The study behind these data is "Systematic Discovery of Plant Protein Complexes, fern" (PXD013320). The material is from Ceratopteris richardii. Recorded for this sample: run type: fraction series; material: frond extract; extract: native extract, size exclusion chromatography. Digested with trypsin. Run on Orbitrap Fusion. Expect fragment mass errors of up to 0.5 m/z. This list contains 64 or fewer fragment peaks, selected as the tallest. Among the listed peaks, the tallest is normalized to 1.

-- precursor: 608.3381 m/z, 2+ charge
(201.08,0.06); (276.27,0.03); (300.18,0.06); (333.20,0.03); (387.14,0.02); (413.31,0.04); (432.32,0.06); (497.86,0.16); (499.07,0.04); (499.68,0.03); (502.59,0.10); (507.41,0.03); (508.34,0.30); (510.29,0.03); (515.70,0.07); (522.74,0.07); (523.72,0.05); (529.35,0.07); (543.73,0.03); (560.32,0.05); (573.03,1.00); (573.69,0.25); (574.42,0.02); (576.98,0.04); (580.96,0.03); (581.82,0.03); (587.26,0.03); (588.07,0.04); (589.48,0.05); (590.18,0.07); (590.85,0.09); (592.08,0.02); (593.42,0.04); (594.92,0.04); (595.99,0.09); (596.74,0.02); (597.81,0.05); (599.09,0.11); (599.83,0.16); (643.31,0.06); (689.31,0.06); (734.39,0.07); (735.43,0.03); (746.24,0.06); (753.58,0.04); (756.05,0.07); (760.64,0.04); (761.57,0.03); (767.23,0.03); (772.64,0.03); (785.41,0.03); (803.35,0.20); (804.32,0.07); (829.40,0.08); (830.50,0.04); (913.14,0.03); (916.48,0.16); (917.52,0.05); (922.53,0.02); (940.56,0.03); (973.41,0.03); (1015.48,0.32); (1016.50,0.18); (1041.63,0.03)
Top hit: TVVINEQGVTR
ID confidence: 99%
Chemical formula: C51H90N16O18; Precursor error: -0.2 ppm; Intensity explained: 36%; Cleavages seen: 8 of 10; Taxon: Ceratopteris richardii; Precursor neutral mass: 1214.662 Da; Order taken from the database: T1-V2, G8-V9
Assigned peaks:
(201.08,0.06) = b2; (276.27,0.03) = y2; (300.18,0.06) = b3; (333.20,0.03) = ?; (387.14,0.02) = ?; (413.31,0.04) = b4; (432.32,0.06) = y4; (497.86,0.16) = ?; (499.07,0.04) = ?; (499.68,0.03) = ?; (502.59,0.10) = ?; (507.41,0.03) = ?; (508.34,0.30) = y9^2; (510.29,0.03) = b5-NH3; (515.70,0.07) = ?; (522.74,0.07) = ?; (523.72,0.05) = ?; (529.35,0.07) = ?; (543.73,0.03) = ?; (560.32,0.05) = y5; (573.03,1.00) = ?; (573.69,0.25) = ?; (574.42,0.02) = ?; (576.98,0.04) = ?; (580.96,0.03) = ?; (581.82,0.03) = ?; (587.26,0.03) = ?; (588.07,0.04) = ?; (589.48,0.05) = ?; (590.18,0.07) = ?; (590.85,0.09) = ?; (592.08,0.02) = ?; (593.42,0.04) = ?; (594.92,0.04) = ?; (595.99,0.09) = ?; (596.74,0.02) = ?; (597.81,0.05) = ?; (599.09,0.11) = p-H2O^2; (599.83,0.16) = ?; (643.31,0.06) = ?; (689.31,0.06) = y6; (734.39,0.07) = ?; (735.43,0.03) = ?; (746.24,0.06) = ?; (753.58,0.04) = ?; (756.05,0.07) = ?; (760.64,0.04) = ?; (761.57,0.03) = ?; (767.23,0.03) = ?; (772.64,0.03) = ?; (785.41,0.03) = y7-H2O; (803.35,0.20) = y7; (804.32,0.07) = y7 isotope; (829.40,0.08) = ?; (830.50,0.04) = ?; (913.14,0.03) = ?; (916.48,0.16) = y8; (917.52,0.05) = y8 isotope; (922.53,0.02) = b9-H2O; (940.56,0.03) = b9; (973.41,0.03) = ?; (1015.48,0.32) = y9; (1016.50,0.18) = y9 isotope; (1041.63,0.03) = b10